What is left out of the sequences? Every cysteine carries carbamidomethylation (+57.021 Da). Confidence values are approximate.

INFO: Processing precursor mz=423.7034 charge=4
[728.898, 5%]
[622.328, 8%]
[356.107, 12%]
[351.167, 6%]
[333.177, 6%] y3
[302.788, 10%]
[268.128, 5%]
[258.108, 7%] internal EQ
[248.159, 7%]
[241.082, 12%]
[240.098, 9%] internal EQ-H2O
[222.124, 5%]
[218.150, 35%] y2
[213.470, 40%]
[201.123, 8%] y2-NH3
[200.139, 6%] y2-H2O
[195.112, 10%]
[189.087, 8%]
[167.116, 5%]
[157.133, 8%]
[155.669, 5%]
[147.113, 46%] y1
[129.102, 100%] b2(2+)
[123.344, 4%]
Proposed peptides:
- KKEEEEQLSEEDAK - 0.90
Mods: none
Chemical formula: C69H114N18O31
Calculated mass: 1690.7897 Da
Mass error: -3.1 ppm
Matched intensity: 59%
Protein match: 26S proteasome regulatory subunit RPN1 (RPN1, P38764)
Protein positions: 31-44
Observed mass: 1690.784 Da
Residues whose order the peaks leave open: E3-E11

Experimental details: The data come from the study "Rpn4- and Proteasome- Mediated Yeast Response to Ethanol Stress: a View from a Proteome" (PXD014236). The analysed material came from Saccharomyces cerevisiae. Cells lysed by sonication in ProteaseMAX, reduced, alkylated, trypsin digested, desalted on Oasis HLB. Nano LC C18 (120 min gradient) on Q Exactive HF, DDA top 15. Conditions of this sample: medium: YPD. Digestion protease: trypsin. Source instrument: Q Exactive HF.